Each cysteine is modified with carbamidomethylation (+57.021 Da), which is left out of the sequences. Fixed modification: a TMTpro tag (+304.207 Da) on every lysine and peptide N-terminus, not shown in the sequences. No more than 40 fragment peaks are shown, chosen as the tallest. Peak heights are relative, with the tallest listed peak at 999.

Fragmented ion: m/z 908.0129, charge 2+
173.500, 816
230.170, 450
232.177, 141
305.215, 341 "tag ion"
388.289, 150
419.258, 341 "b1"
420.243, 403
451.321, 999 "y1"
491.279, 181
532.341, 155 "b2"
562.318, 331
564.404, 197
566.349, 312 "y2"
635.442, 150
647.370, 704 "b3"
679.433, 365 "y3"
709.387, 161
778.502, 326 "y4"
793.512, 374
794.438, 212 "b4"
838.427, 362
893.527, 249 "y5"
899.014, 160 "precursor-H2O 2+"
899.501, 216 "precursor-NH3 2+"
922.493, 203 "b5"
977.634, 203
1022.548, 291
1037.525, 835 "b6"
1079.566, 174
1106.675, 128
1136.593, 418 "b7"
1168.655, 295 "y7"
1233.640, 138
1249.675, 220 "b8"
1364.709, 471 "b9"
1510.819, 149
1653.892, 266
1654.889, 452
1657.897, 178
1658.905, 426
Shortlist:
1. NLDFQDVLDK, 0.99
Formula: C69[13C]14H133N15[15N]4O25 | Calculated monoisotopic mass: 1814.0071 Da | Backbone bonds with an ion: 9 of 9 | Protein: RNA-splicing ligase RtcB homolog (Rtcb, Q99LF4) | Precursor neutral mass: 1814.011 Da
Probably mixed in: DAAFEALGTALK [z=2] - b2 491.279, b3 562.318, y2 564.404, y3 635.442, b4 709.387, y5 793.512, b5 838.427, y7 977.634, b7 1022.548, b8 1079.566, y8 1106.675

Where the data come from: Organism: Mus musculus. Cleaved with trypsin. The fragmentation method was HCD, and the measurements were made on Orbitrap Fusion.